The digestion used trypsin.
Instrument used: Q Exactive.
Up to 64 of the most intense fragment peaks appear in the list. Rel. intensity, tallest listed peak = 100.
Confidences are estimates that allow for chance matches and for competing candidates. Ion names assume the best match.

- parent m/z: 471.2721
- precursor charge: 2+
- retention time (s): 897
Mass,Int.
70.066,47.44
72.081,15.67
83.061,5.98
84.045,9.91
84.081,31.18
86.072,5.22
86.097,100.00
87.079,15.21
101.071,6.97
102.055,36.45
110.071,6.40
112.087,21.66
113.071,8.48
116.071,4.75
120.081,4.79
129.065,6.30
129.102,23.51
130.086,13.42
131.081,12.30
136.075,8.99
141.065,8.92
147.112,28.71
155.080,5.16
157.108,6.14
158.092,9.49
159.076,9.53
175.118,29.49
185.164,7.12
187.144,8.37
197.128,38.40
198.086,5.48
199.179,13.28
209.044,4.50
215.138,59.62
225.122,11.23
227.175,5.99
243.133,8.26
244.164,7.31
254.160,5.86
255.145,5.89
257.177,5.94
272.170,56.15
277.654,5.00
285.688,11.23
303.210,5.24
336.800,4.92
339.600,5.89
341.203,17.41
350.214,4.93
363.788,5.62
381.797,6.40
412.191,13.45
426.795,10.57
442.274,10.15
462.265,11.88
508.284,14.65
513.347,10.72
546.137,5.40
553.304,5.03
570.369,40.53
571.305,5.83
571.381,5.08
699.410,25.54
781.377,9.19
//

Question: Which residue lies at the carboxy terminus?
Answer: K = lysine.

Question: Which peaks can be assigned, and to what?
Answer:
147.112 → y1
303.210 → y2
513.347 → y4
257.177 → y4^2
570.369 → y5
285.688 → y5^2
699.410 → y6
243.133 → b2
129.102 → y1-18
130.086 → y1-17
341.203 → y6-18^2
225.122 → b2-18
102.055 → a1
215.138 → a2
462.265 → precursor-18^2
155.080 → int(GP)
70.066 → Imm-P
84.045 → Imm-E-18
84.081 → Imm-K-17
86.097 → Imm-L/I
112.087 → Imm-R-17

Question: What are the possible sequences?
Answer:
- ELEGPLRK	99%

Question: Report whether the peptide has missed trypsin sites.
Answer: 1, C-terminal to R7.

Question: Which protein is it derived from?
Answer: ATPase (AAA+ superfamily) (NITMOv2_3901, A0A0K2GH46), residues 7 to 14.

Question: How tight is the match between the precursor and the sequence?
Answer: The calculated m/z comes out at 471.2744, for an error of -4.8 ppm.

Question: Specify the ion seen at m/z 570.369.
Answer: m/z 570.369 is labelled y5, which refers to the last 5 residues (GPLRK), charge 1+.